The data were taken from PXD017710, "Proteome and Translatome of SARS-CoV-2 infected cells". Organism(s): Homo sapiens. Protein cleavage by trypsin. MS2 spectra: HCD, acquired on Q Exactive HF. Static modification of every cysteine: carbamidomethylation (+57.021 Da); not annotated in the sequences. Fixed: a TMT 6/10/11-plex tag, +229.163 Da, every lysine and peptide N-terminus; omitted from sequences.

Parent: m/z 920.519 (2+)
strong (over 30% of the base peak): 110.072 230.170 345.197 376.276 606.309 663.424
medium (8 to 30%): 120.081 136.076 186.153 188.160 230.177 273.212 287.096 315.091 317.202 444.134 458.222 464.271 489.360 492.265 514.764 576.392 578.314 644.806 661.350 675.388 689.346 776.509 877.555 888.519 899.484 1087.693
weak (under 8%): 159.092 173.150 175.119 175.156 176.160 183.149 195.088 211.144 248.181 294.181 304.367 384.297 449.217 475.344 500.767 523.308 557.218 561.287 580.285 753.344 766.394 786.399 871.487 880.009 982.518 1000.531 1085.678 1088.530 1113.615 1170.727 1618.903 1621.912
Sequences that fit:
1. DFNM(ox)PLTISSLK	0.99
Explained intensity: 59%
Bond coverage: 10 of 11
Protein match: PDZ and LIM domain protein 5 (PDLIM5, Q96HC4)
Location: 23-34
Species: Homo sapiens
Measured neutral mass: 1839.023 Da
Order taken from the database: P5-L6
Fragment ions:
120.08,imm. F
230.17,whole tag
317.20,a1
345.20,b1
376.28,y1
464.27,a2
489.36,y2
492.27,b2
576.39,y3
578.31,a3
606.31,b3
663.42,y4
689.35,b4-CH4SO
753.34,b4
776.51,y5
786.40,b5-CH4SO
877.56,y6
888.52,p-CH4SO++
899.48,b6-CH4SO
1000.53,b7-CH4SO
1087.69,y8
1113.62,b8-CH4SO
1170.73,y9-CH4SO